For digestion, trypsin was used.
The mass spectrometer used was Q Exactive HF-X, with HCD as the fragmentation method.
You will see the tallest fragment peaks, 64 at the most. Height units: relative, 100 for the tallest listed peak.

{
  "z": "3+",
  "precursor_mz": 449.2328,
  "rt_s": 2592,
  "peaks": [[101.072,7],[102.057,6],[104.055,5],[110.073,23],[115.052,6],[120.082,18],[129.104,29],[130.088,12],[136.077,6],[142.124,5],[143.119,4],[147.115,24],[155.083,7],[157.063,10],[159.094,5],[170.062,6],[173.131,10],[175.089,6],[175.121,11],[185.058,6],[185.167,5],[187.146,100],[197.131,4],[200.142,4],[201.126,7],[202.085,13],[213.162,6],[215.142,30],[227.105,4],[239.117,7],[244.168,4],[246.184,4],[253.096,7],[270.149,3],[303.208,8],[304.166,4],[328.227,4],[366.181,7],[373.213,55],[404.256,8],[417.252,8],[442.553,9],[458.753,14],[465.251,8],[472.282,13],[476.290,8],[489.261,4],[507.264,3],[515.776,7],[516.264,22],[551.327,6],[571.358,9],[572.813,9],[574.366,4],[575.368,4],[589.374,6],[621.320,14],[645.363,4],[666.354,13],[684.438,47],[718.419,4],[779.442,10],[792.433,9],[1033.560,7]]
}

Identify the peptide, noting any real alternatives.
1. SNIDHIDFTGVK, 0.90

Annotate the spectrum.
110.073 = H immonium | 120.082 = F immonium | 129.104 = y1-H2O | 130.088 = y1-NH3 | 147.115 = y1 | 185.058 = b2-NH3 | 202.085 = b2 | 246.184 = y2 | 303.208 = y3 | 366.181 = int(IDH) | 404.256 = y4 | 458.753 = y8++ | 507.264 = y9-H2O++ | 516.264 = y9++ | 551.327 = y5 | 572.813 = y10++ | 621.320 = y11-NH3++ | 666.354 = y6 | 779.442 = y7

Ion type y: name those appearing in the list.
y1, y2, y3, y4, y5, y6, y7, y8, y9 and y10.

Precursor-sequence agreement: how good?
The calculated m/z is 449.2297, so the error is +6.8 ppm.